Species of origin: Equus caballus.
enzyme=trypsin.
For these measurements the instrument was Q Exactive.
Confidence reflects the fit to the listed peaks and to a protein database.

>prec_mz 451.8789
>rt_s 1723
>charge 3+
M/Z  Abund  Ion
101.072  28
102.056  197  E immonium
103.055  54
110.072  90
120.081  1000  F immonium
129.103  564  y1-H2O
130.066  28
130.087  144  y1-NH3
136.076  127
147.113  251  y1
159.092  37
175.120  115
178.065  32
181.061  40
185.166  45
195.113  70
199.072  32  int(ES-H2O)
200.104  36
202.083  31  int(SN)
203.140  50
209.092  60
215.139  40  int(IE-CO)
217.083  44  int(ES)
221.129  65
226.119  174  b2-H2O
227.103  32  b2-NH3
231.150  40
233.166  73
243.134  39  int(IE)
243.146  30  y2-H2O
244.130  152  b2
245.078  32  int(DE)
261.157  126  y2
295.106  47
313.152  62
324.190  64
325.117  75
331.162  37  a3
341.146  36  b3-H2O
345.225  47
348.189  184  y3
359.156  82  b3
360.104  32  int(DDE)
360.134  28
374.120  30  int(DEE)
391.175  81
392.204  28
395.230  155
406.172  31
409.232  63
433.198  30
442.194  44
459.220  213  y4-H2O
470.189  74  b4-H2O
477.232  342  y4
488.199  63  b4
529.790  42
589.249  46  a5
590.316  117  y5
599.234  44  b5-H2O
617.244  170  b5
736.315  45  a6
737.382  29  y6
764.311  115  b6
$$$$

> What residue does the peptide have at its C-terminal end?
It is lysine (K).

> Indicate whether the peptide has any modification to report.
Modifications to report: none.

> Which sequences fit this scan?
KDDEEFIESNK
Certainty: 99%
Not ruled out: none found

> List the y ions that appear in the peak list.
y1, y2, y3, y4, y5 and y6.

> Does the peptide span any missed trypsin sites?
The enzyme failed to cut after K1, giving a count of 1.

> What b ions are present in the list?
b2, b3, b4, b5 and b6.

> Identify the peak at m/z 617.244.
m/z 617.244 = b5; the first 5 residues (KDDEE), charge 1+.